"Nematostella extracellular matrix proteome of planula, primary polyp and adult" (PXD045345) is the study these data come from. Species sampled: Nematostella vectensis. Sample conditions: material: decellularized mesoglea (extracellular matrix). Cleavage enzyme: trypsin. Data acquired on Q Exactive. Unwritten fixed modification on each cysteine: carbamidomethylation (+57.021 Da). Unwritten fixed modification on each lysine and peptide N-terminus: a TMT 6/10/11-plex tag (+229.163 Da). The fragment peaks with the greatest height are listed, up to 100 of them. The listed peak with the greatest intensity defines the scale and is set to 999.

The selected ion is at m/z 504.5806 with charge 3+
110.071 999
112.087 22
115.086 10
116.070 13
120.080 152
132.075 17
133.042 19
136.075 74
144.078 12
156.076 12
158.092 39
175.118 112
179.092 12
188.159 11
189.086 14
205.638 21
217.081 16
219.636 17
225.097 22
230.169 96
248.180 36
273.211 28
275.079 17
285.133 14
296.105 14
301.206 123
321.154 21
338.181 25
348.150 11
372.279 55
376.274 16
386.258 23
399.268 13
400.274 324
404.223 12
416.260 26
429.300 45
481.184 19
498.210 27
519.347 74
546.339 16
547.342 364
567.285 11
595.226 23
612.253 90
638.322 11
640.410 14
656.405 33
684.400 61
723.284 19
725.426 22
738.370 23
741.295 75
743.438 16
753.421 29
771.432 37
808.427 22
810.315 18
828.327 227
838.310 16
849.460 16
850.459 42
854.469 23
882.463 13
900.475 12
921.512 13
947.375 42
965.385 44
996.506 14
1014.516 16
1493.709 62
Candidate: AVFHSENCYR
Certainty: 99%
PTMs: only the fixed ones; Elemental formula: C63[13C]4H99N18[15N]O19S; Monoisotopic mass: 1510.7190 Da; Mass error: +0.6 ppm; Intensity explained: 85%; Bonds covered: 9 of 9; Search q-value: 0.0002; Source protein: Aldehyde oxidase/xanthine dehydrogenase a/b hammerhead domain-containing protein (NEMVEDRAFT_v1g246845, A7SQY6); Organism: Nematostella vectensis; Measured neutral mass: 1510.720 Da; Order not shown by the fragments: none
Fragment annotation: 175.118 (y1), 338.181 (y2), 498.210 (y3), 612.253 (y4), 741.295 (y5), 828.327 (y6), 965.385 (y7), 301.206 (b1), 400.274 (b2), 547.342 (b3), 684.400 (b4), 771.432 (b5), 900.475 (b6), 1014.516 (b7), 158.092 (y1-17), 321.154 (y2-17), 481.184 (y3-17), 595.226 (y4-17), 723.284 (y5-18), 810.315 (y6-18), 947.375 (y7-18), 753.421 (b5-18), 882.463 (b6-18), 996.506 (b7-18), 273.211 (a1), 372.279 (a2), 519.347 (a3), 656.405 (a4), 743.438 (a5), 189.086 (internal SE-28), 217.081 (internal SE), 225.097 (internal HS), 275.079 (internal NC), 285.133 (internal FH), 110.071 (imm(H)), 112.087 (imm(R-17)), 120.080 (imm(F)), 133.042 (imm(C(cam))), 136.075 (imm(Y)), 230.169 (intact tag)